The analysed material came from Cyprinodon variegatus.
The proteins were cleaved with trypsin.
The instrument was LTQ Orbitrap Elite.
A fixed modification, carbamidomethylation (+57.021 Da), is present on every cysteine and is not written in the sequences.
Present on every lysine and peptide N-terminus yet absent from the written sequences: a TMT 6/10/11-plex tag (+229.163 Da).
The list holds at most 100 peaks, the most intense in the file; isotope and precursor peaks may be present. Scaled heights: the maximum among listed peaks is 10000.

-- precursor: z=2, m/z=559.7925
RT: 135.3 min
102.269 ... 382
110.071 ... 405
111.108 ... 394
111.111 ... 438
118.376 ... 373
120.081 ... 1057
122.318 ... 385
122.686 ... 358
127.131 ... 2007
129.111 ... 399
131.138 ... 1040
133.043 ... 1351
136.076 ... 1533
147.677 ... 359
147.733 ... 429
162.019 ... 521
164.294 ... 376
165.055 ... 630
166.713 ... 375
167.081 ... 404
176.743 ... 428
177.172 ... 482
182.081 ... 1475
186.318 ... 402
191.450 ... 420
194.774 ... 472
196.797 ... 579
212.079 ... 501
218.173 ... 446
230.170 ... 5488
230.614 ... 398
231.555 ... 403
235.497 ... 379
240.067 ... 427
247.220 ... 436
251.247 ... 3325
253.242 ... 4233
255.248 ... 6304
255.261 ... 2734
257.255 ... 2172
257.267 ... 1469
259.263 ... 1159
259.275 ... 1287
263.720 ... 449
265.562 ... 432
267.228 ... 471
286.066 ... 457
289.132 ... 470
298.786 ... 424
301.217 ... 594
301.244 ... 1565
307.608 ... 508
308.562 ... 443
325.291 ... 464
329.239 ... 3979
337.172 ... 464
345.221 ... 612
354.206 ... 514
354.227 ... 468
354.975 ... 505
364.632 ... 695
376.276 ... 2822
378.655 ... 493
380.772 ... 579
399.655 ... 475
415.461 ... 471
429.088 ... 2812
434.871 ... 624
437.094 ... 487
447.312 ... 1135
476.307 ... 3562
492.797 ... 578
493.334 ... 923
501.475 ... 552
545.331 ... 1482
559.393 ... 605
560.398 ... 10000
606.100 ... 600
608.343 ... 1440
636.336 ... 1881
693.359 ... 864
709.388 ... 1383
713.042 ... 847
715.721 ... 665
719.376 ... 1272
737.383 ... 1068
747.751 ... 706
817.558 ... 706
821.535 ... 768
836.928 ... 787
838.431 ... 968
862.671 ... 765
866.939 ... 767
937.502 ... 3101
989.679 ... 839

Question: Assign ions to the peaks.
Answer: 120.08: immonium F, 127.13: reporter, 131.14: reporter, 133.04: immonium C(cam), 136.08: immonium Y, 182.08: y1+, 230.17: intact tag, 301.24: a1+, 329.24: b1+, 476.31: b2+, 608.34: a3+, 636.34: b3+, 709.39: a4+, 719.38: b4-H2O+, 737.38: b4+, 838.43: b5+, 937.50: b6+

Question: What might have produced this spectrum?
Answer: VFCTTVY, 95%

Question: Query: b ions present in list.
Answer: b1, b2, b3, b4, b5 and b6.

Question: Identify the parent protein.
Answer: Uricase (A0A3Q2CAG1), residues 165 to 171 (other genes whose proteins hold it: 2).